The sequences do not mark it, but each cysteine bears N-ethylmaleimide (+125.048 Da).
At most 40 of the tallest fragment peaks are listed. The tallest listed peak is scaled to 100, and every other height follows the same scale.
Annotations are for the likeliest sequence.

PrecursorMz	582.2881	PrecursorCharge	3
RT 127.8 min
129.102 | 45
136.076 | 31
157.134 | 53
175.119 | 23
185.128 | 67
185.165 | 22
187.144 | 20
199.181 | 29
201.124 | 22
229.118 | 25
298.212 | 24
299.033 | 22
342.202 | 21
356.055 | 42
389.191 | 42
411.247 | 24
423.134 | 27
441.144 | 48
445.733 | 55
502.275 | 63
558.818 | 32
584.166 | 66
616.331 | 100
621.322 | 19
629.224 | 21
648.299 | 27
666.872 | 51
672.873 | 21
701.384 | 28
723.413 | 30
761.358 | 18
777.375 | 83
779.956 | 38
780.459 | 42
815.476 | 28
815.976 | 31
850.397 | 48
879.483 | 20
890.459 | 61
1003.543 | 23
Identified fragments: 175.119 y1, 342.202 IDI internal, 389.191 y7^2, 411.247 y3, 445.733 y8^2, 502.275 y9^2, 558.818 y10^2, 616.331 y11^2, 629.224 b5, 672.873 y12^2, 701.384 y13^2, 777.375 y7, 890.459 y8, 1003.543 y9
Interpretation: CN[Deamidated]GIDIILGGHDHVR
ID confidence: 0.99
Mods: deamidation on N2; Chemical formula: C74H117N23O24S; Calculated monoisotopic mass: 1743.8363 Da; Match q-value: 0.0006

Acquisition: The biological source of the sample is Drosophila melanogaster. Proteins were cut into peptides with trypsin. These are HCD spectra acquired on Q Exactive Plus.